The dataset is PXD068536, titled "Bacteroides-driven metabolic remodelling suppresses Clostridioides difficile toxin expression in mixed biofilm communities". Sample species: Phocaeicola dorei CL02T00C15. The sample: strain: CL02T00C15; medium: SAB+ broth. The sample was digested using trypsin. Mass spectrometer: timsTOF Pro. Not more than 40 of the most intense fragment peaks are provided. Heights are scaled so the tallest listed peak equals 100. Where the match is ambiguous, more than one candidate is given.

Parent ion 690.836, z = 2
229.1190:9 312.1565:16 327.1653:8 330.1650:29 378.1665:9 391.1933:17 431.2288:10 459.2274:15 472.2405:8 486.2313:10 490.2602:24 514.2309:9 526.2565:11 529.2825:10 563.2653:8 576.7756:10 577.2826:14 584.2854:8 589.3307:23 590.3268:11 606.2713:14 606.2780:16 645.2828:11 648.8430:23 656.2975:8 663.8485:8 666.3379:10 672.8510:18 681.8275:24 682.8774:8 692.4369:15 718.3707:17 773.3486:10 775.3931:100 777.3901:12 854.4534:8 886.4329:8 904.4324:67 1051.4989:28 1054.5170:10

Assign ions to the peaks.
391.1933 → y3 +ESR
490.2602 → y4 +V
589.3307 → y5 +V
718.3707 → y6 +E
775.3931 → y7 +G
904.4324 → y8 +E
1051.4989 → y9 +F
526.2565 → y9++
576.7756 → y10++ +T
229.1190 → b2 +DL
330.1650 → b3 +T
606.2780 → b5 +FE
886.4329 → y8-H2O
312.1565 → b3-H2O
459.2274 → b4-H2O
645.2828 → b6-H2O
681.8275 → precursor-H2O++
378.1665 → int. TFE
577.2826 → y10++ isotope

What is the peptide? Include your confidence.
DLTFEGEVVESR
P(correct): 0.99